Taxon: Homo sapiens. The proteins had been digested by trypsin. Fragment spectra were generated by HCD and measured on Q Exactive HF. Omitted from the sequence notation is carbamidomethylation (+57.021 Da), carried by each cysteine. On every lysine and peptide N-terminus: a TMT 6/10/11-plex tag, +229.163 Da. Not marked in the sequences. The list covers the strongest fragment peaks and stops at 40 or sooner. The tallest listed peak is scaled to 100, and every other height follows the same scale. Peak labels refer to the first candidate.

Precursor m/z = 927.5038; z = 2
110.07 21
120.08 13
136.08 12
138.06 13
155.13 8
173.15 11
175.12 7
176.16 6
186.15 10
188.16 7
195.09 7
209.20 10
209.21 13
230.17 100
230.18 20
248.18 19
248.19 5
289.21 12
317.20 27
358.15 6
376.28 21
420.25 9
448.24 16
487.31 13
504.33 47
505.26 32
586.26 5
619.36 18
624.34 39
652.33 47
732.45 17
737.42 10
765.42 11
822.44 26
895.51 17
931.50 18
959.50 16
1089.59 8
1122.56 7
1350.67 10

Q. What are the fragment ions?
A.
110.07 → imm(H)
120.08 → imm(F)
136.08 → imm(Y)
195.09 → int GH
230.17 → tag ion
289.21 → a1
317.20 → b1
358.15 → int GHY
376.28 → y1
420.25 → a2
448.24 → b2
487.31 → y2-NH3
504.33 → y2
505.26 → b3
619.36 → y3
624.34 → a4
652.33 → b4
732.45 → y4
737.42 → a5
765.42 → b5
822.44 → b6
895.51 → y5
931.50 → a7
959.50 → b7
1089.59 → y7
1122.56 → b8
1350.67 → b10

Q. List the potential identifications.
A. SMGFIGHYLDQK (confidence 0.99)

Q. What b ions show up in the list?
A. b1, b2, b3, b4, b5, b6, b7, b8 and b10.

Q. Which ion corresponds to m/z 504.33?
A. The peak at m/z 504.33 comes from y2, that is, the last 2 residues (QK), charge 1+.

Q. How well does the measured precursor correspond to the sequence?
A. The calculated m/z equals 927.5028; accordingly, the error equals +1.0 ppm.